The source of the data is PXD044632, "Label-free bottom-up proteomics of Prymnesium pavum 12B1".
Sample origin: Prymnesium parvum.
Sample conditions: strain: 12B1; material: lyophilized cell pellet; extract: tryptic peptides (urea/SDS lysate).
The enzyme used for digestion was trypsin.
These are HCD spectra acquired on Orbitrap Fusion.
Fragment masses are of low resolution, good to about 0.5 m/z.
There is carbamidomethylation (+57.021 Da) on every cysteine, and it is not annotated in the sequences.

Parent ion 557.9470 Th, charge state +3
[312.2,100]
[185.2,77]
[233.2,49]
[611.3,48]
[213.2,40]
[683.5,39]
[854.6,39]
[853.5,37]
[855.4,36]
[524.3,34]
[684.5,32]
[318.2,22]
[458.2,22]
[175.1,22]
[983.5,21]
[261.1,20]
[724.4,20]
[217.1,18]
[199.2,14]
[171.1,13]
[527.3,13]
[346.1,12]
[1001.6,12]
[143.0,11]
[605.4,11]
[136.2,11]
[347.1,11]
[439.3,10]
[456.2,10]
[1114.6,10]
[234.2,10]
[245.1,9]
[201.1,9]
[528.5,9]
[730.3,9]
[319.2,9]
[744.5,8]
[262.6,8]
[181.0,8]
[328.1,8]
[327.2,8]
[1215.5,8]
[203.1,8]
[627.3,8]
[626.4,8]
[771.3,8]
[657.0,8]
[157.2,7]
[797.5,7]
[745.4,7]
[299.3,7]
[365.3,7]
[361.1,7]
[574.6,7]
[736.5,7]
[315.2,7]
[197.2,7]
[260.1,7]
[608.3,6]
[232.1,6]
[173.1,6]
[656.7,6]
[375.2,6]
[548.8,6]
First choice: LVFPTMQMLSPDHR
How sure: almost certain
Formula: C74H118N20O20S2
Theoretical neutral mass: 1670.8273 Da
Mass error: -4.8 ppm
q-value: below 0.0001
Protein match: Lysine 2,3-aminomutase (AB1Y20_007587, A0AB34IVN3)
Protein positions: 129-142
Assigned peaks: [(312.2, "y2"), (185.2, "a2"), (611.3, "y5"), (213.2, "b2"), (524.3, "y4"), (175.1, "y1"), (983.5, "y8"), (724.4, "y6"), (439.3, "b4-H2O"), (1114.6, "y9"), (730.3, "y12²⁺"), (262.6, "y4²⁺"), (1215.5, "y10"), (657.0, "y11²⁺"), (608.3, "y10²⁺"), (548.8, "y9-H2O²⁺")]